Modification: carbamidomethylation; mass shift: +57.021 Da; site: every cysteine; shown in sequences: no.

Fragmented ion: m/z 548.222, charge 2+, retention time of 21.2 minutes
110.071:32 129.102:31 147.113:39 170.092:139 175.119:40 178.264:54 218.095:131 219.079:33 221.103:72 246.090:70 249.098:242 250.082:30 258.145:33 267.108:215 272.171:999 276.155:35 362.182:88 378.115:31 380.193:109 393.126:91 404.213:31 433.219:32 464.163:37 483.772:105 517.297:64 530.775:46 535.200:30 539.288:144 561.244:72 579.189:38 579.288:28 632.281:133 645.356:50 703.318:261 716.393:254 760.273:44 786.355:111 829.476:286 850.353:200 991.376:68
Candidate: unassigned
Observed mass: 1094.429 Da

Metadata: Baboons were injected in the striatum with small or large alpha-synuclein proteopathic seeds purified from Parkinson's disease brains to study prion-like spreading in primates. Proteomics of the putamen (local) and entorhinal cortex (distant) was performed to assess temporal and spatial responses to seed injection. Sample conditions: organism: Papio (baboon). The protein sample was treated with trypsin for digestion. Instrument: Orbitrap Fusion Lumos; fragmentation: HCD.